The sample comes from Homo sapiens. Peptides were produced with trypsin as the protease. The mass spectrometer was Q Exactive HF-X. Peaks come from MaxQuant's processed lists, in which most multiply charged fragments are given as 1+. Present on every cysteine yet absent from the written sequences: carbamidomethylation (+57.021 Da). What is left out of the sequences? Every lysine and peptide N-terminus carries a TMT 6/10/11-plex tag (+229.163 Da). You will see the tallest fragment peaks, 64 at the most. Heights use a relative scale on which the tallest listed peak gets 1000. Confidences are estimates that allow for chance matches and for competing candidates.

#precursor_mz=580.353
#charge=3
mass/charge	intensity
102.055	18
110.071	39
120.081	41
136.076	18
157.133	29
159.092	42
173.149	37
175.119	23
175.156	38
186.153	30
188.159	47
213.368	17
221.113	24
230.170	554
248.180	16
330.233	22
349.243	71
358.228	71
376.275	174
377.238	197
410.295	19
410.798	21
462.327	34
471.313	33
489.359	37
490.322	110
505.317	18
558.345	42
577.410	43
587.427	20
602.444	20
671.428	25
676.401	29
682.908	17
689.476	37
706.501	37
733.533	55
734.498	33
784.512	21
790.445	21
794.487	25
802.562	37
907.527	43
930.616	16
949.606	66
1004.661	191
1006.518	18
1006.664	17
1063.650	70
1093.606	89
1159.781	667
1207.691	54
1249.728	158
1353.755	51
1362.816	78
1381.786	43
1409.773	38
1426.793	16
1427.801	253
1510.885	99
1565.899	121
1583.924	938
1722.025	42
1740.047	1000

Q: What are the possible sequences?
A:
#1 FIWNSEKK 99%

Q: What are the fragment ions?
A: immonium E (102.055); immonium F (120.081); immonium W (159.092); intact tag (230.170); a1 (349.243); y1 (376.275); b1 (377.238); a2 (462.327); b2 (490.322); b3 (676.401); y2 (733.533); b4 (790.445); y4 (949.606); b6 (1006.518); y5 (1063.650); y6 (1249.728); y7 (1362.816)

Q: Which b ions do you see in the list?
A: b1, b2, b3, b4 and b6.